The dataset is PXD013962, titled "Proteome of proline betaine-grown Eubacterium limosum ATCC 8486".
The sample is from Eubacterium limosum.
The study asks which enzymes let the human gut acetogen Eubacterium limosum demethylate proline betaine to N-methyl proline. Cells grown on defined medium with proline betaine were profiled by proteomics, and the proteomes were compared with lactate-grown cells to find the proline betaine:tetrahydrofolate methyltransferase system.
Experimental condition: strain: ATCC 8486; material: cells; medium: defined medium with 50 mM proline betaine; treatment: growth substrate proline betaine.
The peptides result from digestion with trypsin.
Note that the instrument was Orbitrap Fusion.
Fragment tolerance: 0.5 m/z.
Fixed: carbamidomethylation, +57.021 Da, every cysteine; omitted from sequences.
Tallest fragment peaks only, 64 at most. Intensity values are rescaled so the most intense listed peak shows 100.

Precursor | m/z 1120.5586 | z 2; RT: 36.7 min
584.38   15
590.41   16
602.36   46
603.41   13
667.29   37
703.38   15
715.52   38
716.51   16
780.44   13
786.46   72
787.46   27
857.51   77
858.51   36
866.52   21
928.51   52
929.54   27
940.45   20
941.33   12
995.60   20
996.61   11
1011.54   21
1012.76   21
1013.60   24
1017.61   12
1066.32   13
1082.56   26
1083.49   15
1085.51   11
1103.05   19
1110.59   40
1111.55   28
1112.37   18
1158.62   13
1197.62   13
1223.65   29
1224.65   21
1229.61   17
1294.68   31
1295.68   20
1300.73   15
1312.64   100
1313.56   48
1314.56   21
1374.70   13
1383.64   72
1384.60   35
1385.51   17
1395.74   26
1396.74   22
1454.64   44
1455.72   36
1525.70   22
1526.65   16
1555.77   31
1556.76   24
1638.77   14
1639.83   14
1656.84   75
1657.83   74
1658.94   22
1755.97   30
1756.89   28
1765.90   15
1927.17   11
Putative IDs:
1. SQVGLVTCTAIDEYLDNTIK [very high, 99%]
Mods: only the fixed ones | Formula: C96H158N24O35S | Monoisotopic mass: 2239.1042 Da | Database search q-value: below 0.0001 | Order taken from the database: S1-L5, N17-K20
Peak labels: [(584.38, "b6"), (590.41, "y5"), (703.38, "y6"), (866.52, "y7"), (928.51, "b9-H2O"), (995.60, "y8"), (996.61, "y8 isotope"), (1017.61, "b10"), (1110.59, "y9"), (1223.65, "y10"), (1224.65, "y10 isotope"), (1294.68, "y11"), (1295.68, "y11 isotope"), (1374.70, "b13"), (1395.74, "y12"), (1396.74, "y12 isotope"), (1555.77, "y13"), (1556.76, "y13 isotope"), (1638.77, "y14-H2O"), (1656.84, "y14"), (1657.83, "y14 isotope"), (1755.97, "y15"), (1756.89, "y15 isotope"), (1765.90, "b16")]